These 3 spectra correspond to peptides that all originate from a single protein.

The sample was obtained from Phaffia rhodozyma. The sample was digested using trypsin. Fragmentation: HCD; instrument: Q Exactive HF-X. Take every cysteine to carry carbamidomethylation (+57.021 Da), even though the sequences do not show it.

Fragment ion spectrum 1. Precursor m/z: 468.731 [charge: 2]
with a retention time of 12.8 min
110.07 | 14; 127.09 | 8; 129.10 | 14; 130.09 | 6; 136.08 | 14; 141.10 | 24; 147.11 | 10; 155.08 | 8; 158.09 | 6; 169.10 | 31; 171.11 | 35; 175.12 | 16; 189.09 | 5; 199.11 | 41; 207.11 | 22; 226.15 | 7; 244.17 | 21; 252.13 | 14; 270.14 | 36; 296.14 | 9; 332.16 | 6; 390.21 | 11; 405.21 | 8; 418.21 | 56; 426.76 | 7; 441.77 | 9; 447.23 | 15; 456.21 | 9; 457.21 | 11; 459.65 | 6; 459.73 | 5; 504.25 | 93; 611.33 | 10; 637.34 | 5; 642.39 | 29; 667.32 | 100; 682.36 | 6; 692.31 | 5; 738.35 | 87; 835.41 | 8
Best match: TPAYGGSGAR (confidence 0.99)
Ion assignments:
136.08	immonium Y
141.10	PA-CO internal
158.09	y1-NH3
169.10	PA internal
171.11	a2
175.12	y1
199.11	b2
252.13	b3-H2O
270.14	b3
332.16	PAY internal
390.21	y4
418.21	y9++
447.23	y5
459.73	precursor-H2O++
504.25	y6
667.32	y7
738.35	y8
835.41	y9

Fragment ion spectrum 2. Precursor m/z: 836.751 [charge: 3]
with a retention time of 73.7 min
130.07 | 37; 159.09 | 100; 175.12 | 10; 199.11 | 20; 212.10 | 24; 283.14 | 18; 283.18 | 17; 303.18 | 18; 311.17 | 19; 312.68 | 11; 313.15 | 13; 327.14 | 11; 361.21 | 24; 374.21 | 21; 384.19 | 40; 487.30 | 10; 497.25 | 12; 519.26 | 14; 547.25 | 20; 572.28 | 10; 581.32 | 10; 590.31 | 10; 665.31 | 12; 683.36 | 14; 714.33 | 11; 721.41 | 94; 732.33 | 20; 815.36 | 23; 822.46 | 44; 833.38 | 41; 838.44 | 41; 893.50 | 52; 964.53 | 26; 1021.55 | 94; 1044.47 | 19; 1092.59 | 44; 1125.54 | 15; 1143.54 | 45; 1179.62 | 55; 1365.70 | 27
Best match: TPNAYGGATPGGVWSAGAATPHLAGAR (confidence 0.90); or PTNAYGGATPGGVWSAGAATPHLAGAR (confidence 0.05)
Ion assignments under the best match:
159.09	immonium W
175.12	y1
199.11	b2
212.10	PN internal
283.14	PNA internal
303.18	y3
311.17	PGGV internal
312.68	y6++
313.15	b3
361.21	y7++
374.21	y4
384.19	b4
487.30	y5
497.25	PGGVW internal
519.26	a5
547.25	b5
590.31	y13++
683.36	y14++
714.33	b8-H2O
721.41	y7
732.33	b8
815.36	b9-H2O
822.46	y8
833.38	b9
838.44	y18++
893.50	y9
964.53	y10
1021.55	y11
1044.47	b12
1092.59	y12
1125.54	b13-H2O
1143.54	b13
1179.62	y13
1365.70	y14

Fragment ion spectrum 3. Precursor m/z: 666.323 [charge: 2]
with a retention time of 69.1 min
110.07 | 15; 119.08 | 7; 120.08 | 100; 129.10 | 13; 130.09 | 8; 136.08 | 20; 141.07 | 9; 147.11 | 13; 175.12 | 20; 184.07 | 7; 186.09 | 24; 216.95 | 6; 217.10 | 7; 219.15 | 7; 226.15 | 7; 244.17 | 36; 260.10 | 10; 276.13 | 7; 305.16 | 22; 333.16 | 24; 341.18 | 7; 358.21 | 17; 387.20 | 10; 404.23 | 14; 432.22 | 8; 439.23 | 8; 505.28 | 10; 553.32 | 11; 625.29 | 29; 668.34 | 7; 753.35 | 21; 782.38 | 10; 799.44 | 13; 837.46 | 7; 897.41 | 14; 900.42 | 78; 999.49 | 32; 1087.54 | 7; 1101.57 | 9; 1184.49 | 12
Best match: GGAFVFQGETYR (confidence 0.99)
Ion assignments:
120.08	immonium F
136.08	immonium Y
175.12	y1
186.09	b3
276.13	FQ internal
305.16	a4
333.16	b4
404.23	a5
432.22	b5
439.23	y3
625.29	y5
753.35	y6
900.42	y7
999.49	y8

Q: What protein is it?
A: Transcription elongation factor SPT5 (A0A0F7SS46).

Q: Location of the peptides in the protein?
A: GGAFVFQGETYR (390-401), TPNAYGGATPGGVWSAGAATPHLAGAR (847-873), TPAYGGSGAR (893-902).

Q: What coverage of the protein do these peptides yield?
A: The sequence coverage is 49 of 1184 residues, equal to 4%.